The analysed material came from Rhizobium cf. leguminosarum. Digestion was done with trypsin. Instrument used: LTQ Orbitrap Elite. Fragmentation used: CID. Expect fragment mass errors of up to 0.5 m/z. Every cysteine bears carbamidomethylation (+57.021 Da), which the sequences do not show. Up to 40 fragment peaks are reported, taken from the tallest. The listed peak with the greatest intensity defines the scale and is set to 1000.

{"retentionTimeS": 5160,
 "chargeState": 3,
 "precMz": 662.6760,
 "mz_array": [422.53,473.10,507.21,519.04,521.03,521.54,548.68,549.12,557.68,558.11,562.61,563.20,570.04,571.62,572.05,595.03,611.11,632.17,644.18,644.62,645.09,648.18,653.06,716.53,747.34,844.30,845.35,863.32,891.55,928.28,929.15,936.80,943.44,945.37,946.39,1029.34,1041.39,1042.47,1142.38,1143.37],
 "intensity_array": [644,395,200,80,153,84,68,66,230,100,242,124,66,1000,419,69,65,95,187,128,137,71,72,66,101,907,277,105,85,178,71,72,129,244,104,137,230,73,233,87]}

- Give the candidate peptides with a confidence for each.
  LFAHEWSGITPDIMAVAK (prob. 99%)

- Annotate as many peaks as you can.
  y8^2+ 422.53
y9^2+ 473.10
y5 519.04
y11-H2O^2+ 549.12
y11^2+ 558.11
b10-H2O^2+ 562.61
b10^2+ 571.62
b11-H2O^2+ 611.11
y6 632.17
y7 747.34
y8 844.30
y8 isotope 845.35
y16^2+ 863.32
b8 928.28
b8 isotope 929.15
y17^2+ 936.80
y9 945.37
y9 isotope 946.39
b9 1041.39
b9 isotope 1042.47
b10 1142.38
b10 isotope 1143.37

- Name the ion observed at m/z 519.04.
  The annotation at m/z 519.04 is y5, which stands for the last 5 residues (MAVAK), charge 1+.

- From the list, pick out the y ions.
  y5, y6, y7, y8, y9, y11, y16 and y17.

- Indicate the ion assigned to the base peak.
  Ion: b10^2+. m/z: 571.62. Corresponds to the first 10 residues (LFAHEWSGIT), charge 2+.

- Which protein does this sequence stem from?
  Acetylornithine aminotransferase (argD, A0A154I932, Rhizobium leguminosarum), residues 228 to 245 (shared; other genes: 1).